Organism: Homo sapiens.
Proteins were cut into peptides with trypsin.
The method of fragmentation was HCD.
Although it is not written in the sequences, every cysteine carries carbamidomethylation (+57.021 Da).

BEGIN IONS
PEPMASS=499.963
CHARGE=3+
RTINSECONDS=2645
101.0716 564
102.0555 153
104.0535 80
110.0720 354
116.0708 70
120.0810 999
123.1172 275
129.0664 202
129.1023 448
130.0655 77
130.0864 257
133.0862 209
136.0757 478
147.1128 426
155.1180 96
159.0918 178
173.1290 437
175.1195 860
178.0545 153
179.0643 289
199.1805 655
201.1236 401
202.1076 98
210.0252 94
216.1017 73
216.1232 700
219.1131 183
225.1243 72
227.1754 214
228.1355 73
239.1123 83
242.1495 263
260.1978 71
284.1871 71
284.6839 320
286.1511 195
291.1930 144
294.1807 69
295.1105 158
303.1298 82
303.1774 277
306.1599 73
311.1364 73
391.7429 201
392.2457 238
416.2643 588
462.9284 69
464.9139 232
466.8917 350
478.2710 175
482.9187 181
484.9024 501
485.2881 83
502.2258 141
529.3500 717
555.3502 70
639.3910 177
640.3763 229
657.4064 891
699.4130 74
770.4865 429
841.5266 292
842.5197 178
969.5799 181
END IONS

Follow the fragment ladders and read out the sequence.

Since the precursor at m/z 499.963 has charge 3+, its neutral mass is 1496.867 Da.

y ladder as read from the C-terminus, with water plus a proton (19.018) as the base:
y1 175.1195: +156.1017 = R
y2 303.1774: +128.0579 = Q
y3 416.2643: +113.0869 = L/I
y4 529.3500: +113.0857 = L/I
y5 657.4064: +128.0564 = Q
y6 770.4865: +113.0801 = L/I
y7 841.5266: +71.0401 = A
y8 969.5799: +128.0533 = Q
From the last y ion to the intact peptide (MH+): 528.29 = unidentified residues

What the steps support is {528.29}QALQLLQR; they leave the rest open. L stands for leucine or isoleucine, which have the same mass.

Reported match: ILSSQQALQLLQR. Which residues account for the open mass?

Gap 528.29 -> ILSSQ (528.291)
The whole peptide comes to 1496.867 Da, against 1496.867 measured.

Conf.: secure, 99%
Peak assignments: y1 (175.1195), y2 (303.1774), y3 (416.2643), y4 (529.3500), y5 (657.4064), y6 (770.4865), y7 (841.5266), y8 (969.5799), y8^2 (485.2881), b2 (227.1754), y2-NH3 (286.1511), y5-NH3 (640.3763), a2 (199.1805), internal SSQ (303.1298), imm(Q) (101.0716)